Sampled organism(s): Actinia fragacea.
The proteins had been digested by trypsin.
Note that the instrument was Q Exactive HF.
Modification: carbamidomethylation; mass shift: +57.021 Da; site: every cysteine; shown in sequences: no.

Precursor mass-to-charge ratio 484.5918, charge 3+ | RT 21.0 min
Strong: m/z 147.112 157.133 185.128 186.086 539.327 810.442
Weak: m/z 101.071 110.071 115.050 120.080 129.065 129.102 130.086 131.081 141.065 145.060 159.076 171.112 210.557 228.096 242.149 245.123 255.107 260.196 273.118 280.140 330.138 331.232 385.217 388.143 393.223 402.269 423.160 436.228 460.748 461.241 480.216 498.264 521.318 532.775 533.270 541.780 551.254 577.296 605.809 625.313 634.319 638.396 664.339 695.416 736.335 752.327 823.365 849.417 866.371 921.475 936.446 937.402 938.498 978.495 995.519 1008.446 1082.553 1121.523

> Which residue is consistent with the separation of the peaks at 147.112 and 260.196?
Observed 113.084, residue mass 113.084, matched to leucine or isoleucine (L/I).

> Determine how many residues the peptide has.
The peptide has 16 residues.

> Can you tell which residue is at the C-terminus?
Lysine, written K.

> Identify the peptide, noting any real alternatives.
ALGGASGQDGVHAALK
Estimated confidence: 99%

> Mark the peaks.
147.11	y_1
260.20	y_2
331.23	y_3
402.27	y_4
539.33	y_5
638.40	y_6
695.42	y_7
810.44	y_8
938.50	y_9
995.52	y_10
498.26	y_10²⁺
1082.55	y_11
541.78	y_11²⁺
577.30	y_12²⁺
605.81	y_13²⁺
634.32	y_14²⁺
185.13	b_2
242.15	b_3
1121.52	b_13
129.10	y_1-H2O
130.09	y_1-NH3
921.48	y_9-NH3
460.75	y_9-H2O²⁺
461.24	y_9-NH3²⁺
978.50	y_10-NH3
532.78	y_11-H2O²⁺
533.27	y_11-NH3²⁺
625.31	y_14-H2O²⁺
157.13	a_2
115.05	internal GG
129.07	internal GA
131.08	internal AS-CO
141.07	internal AS-H2O
145.06	internal SG
159.08	internal AS
171.11	internal LG
186.09	internal GQ
255.11	internal SGQ-H2O
273.12	internal SGQ
280.14	internal HAA
388.14	internal SGQD
393.22	internal HAAL
101.07	imm. Q
110.07	imm. H